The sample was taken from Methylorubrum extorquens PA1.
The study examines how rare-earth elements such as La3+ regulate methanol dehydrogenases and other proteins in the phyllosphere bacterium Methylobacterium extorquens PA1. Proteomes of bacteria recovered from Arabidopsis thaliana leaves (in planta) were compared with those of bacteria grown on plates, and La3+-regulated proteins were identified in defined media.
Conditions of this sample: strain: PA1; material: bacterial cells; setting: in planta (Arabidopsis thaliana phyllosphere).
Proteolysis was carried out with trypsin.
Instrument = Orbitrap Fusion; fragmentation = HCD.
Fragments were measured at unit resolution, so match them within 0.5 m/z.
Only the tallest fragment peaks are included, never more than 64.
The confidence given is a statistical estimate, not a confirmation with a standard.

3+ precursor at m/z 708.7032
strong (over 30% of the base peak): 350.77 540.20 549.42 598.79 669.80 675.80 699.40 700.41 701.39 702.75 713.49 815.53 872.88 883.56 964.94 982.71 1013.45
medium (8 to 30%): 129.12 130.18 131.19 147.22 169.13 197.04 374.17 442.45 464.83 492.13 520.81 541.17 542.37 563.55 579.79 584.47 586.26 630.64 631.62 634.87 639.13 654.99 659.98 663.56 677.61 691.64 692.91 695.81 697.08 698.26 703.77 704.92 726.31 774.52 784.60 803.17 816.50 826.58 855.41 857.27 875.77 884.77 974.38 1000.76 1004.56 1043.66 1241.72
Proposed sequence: VPSDRLNTPTDLDPNDVKK - very strong
Elemental formula: C90H150N26O33
Monoisotopic mass: 2123.0859 Da
Precursor mass error: +0.9 ppm
Bonds covered: 9 of 18
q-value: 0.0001
Observed mass: 2123.088 Da
Order not fixed by the main ion series: S3-T8, P9-T10, P14-D16, V17-K18
Ion assignments: 675.80 y18³⁺, 700.41 y6, 1013.45 y18²⁺, 702.75 precursor-H2O³⁺, 964.94 y17²⁺, 815.53 y7, 701.39 y6 M+1, 598.79 b11²⁺, 350.77 y6²⁺, 883.56 b8, 129.12 y1-H2O, 197.04 b2, 374.17 y3, 816.50 y7 M+1, 442.45 b8²⁺ or y12-H2O³⁺, 169.13 a2, 1043.66 y9, 1241.72 y11, 147.22 y1, 464.83 y8²⁺